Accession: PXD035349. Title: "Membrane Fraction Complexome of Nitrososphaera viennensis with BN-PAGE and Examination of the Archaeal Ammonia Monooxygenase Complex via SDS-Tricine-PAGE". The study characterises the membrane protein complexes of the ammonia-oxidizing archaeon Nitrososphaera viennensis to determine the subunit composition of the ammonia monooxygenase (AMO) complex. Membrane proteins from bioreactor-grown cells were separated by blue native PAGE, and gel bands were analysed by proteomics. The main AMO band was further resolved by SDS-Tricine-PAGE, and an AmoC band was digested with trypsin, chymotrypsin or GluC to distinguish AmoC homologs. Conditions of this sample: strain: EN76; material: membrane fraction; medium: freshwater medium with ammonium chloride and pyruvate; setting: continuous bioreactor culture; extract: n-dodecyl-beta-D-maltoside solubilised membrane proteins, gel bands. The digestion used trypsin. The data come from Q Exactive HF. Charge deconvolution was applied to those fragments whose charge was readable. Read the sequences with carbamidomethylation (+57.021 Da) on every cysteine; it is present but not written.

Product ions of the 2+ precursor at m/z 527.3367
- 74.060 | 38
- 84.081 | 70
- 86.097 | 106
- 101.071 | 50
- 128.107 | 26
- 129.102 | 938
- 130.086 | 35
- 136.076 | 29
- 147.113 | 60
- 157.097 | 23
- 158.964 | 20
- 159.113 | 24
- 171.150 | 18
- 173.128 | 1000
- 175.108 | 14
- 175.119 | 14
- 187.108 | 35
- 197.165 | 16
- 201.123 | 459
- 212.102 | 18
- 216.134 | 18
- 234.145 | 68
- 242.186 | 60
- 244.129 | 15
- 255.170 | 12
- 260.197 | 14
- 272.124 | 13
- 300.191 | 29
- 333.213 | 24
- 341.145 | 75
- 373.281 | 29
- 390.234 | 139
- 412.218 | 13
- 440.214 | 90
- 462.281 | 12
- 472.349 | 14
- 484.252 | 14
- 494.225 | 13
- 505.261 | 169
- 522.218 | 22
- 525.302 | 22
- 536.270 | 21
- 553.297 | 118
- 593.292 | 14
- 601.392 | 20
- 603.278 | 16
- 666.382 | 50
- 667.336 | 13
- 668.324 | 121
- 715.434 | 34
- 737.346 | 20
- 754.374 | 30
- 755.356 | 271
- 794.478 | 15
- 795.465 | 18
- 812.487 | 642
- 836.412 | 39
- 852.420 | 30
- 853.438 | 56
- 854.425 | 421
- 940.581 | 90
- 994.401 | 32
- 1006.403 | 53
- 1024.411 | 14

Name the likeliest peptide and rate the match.
IKPNEVLIK
Estimated confidence: very high, 99%
Other candidates: -

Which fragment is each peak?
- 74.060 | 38 [n/a]
- 84.081 | 70 [imm K-NH3]
- 86.097 | 106 [imm L/I]
- 101.071 | 50 [n/a]
- 128.107 | 26 [n/a]
- 129.102 | 938 [y1-H2O]
- 130.086 | 35 [y1-NH3]
- 136.076 | 29 [n/a]
- 147.113 | 60 [y1]
- 157.097 | 23 [n/a]
- 158.964 | 20 [n/a]
- 159.113 | 24 [n/a]
- 171.150 | 18 [n/a]
- 173.128 | 1000 [n/a]
- 175.108 | 14 [n/a]
- 175.119 | 14 [n/a]
- 187.108 | 35 [n/a]
- 197.165 | 16 [n/a]
- 201.123 | 459 [n/a]
- 212.102 | 18 [n/a]
- 216.134 | 18 [n/a]
- 234.145 | 68 [n/a]
- 242.186 | 60 [b2]
- 244.129 | 15 [n/a]
- 255.170 | 12 [n/a]
- 260.197 | 14 [y2]
- 272.124 | 13 [n/a]
- 300.191 | 29 [n/a]
- 333.213 | 24 [n/a]
- 341.145 | 75 [n/a]
- 373.281 | 29 [y3]
- 390.234 | 139 [n/a]
- 412.218 | 13 [n/a]
- 440.214 | 90 [n/a]
- 462.281 | 12 [y8-NH3^2+]
- 472.349 | 14 [y4]
- 484.252 | 14 [n/a]
- 494.225 | 13 [n/a]
- 505.261 | 169 [n/a]
- 522.218 | 22 [n/a]
- 525.302 | 22 [n/a]
- 536.270 | 21 [n/a]
- 553.297 | 118 [n/a]
- 593.292 | 14 [n/a]
- 601.392 | 20 [y5]
- 603.278 | 16 [n/a]
- 666.382 | 50 [n/a]
- 667.336 | 13 [n/a]
- 668.324 | 121 [n/a]
- 715.434 | 34 [y6]
- 737.346 | 20 [n/a]
- 754.374 | 30 [n/a]
- 755.356 | 271 [n/a]
- 794.478 | 15 [b7]
- 795.465 | 18 [y7-NH3]
- 812.487 | 642 [y7]
- 836.412 | 39 [n/a]
- 852.420 | 30 [n/a]
- 853.438 | 56 [n/a]
- 854.425 | 421 [n/a]
- 940.581 | 90 [y8]
- 994.401 | 32 [n/a]
- 1006.403 | 53 [n/a]
- 1024.411 | 14 [n/a]

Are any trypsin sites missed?
None.